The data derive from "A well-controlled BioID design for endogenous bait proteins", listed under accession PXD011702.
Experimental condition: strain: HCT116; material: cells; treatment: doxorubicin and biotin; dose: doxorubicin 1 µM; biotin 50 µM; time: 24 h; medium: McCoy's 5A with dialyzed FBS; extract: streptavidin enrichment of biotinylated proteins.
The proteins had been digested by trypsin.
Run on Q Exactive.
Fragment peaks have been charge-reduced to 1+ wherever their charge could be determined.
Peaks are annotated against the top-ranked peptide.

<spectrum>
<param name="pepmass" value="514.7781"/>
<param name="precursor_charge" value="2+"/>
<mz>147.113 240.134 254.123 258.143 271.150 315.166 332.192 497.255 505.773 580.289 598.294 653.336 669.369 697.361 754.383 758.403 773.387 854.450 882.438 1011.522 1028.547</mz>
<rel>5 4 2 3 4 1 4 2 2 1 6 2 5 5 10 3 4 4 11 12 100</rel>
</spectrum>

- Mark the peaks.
  147.113 (y_1), 332.192 (y_3), 758.403 (y_7), 271.150 (b_2), 598.294 (b_5), 697.361 (b_6), 754.383 (b_7), 882.438 (b_8), 258.143 (y_2-17), 315.166 (y_3-17), 254.123 (b_2-17), 669.369 (a_6), 854.450 (a_8), 505.773 (precursor-18^2+), 1028.547 (precursor)

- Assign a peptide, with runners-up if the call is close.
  {"NRPETVGQK": "99%"}

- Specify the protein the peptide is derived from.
  Coiled-coil domain-containing protein 71 (CCDC71, Q8IV32), residues 381 to 389.